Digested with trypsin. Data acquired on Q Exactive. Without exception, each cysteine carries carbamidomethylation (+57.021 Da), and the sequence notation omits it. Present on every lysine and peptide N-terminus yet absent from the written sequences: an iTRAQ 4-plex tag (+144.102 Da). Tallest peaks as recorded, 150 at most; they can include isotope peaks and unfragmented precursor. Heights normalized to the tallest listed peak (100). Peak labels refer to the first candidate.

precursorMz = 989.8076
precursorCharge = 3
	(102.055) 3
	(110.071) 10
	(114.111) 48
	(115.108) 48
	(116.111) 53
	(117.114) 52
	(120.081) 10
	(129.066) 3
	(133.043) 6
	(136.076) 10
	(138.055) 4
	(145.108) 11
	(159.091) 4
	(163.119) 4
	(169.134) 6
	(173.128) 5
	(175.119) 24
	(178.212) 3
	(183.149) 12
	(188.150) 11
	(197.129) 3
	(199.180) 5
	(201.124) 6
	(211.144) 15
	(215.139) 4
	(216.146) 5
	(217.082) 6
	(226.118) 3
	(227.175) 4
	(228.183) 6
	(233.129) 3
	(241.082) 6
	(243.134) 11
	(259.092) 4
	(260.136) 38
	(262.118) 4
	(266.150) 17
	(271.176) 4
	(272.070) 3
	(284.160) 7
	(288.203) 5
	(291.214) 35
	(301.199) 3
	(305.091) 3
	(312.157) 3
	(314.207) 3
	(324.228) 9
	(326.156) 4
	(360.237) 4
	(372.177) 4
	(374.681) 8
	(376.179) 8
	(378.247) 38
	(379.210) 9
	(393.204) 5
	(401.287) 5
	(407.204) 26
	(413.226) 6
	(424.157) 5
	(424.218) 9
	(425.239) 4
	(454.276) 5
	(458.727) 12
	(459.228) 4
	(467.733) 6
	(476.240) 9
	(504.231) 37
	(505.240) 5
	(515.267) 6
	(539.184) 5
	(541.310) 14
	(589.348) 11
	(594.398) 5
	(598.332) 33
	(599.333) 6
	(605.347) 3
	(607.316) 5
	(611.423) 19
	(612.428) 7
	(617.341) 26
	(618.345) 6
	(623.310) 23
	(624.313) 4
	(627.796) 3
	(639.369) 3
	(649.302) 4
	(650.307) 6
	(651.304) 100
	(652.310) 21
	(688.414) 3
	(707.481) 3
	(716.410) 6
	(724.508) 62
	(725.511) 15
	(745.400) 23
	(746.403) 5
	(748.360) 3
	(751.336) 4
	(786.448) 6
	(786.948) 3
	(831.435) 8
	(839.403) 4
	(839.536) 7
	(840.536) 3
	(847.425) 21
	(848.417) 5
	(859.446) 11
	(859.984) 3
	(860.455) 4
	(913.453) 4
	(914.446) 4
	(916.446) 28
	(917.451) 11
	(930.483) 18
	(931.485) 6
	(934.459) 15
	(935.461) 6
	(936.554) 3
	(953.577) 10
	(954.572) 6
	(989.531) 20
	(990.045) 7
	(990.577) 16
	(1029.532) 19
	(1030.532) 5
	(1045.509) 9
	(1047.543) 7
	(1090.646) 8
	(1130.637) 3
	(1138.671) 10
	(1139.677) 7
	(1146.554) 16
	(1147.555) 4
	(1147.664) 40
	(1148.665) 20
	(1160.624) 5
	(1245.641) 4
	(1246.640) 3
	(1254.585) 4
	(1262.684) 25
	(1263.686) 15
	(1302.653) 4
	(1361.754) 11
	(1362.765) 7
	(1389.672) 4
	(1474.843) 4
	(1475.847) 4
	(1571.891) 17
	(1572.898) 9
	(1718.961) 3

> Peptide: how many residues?
Residues: 24.

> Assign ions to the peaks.
291.214 (y1 +K), 378.247 (y2 +S), 541.310 (y3 +Y), 598.332 (y4 +G), 745.400 (y5 +F), 859.446 (y6 +N), 930.483 (y7 +A), 1045.509 (y8 +D), 1146.554 (y9 +T), 623.310 (y10²⁺ +V), 1302.653 (y11 +G), 1389.672 (y12 +S), 216.146 (b1 +A), 376.179 (b2 +C), 504.231 (b3 +Q), 651.304 (b4 +F), 748.360 (b5 +P), 847.425 (b6 +V), 934.459 (b7 +S), 1047.543 (b8 +L), 1160.624 (b9 +L), 360.237 (y2-H2O), 913.453 (y7-NH3), 916.446 (b7-H2O), 1029.532 (b8-H2O), 188.150 (a1), 476.240 (a3), 169.134 (internal-PV-CO), 173.128 (internal-SL-CO), 197.129 (internal-PV), 199.180 (internal-LL-CO), 201.124 (internal-SL), 215.139 (internal-LE-CO), 217.082 (internal-TD), 227.175 (internal-LL), 241.082 (internal-EE-H2O), 243.134 (internal-LE), 259.092 (internal-EE), 262.118 (internal-NF), 266.150 (internal-PVS-H2O), 284.160 (internal-PVS), 305.091 (internal-CSG), 314.207 (internal-SLL), 372.177 (internal-LEE), 639.369 (internal-PVSLLE), 102.055 (immonium E), 120.081 (immonium F), 133.043 (immonium C(cam)), 136.076 (immonium Y), 145.108 (intact tag), 114.111 (reporter), 115.108 (reporter), 116.111 (reporter), 117.114 (reporter), 599.333 (y4 M+1), 652.310 (b4 M+1), 746.403 (y5 M+1), 860.455 (y6 M+1), 917.451 (b7-H2O M+1), 931.485 (y7 M+1), 935.461 (b7 M+1), 1030.532 (b8-H2O M+1), 1147.555 (y9 M+1)

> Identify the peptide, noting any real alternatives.
ACQFPVSLLEECSGVTDANFGYSK (0.99)

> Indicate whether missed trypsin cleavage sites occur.
Zero.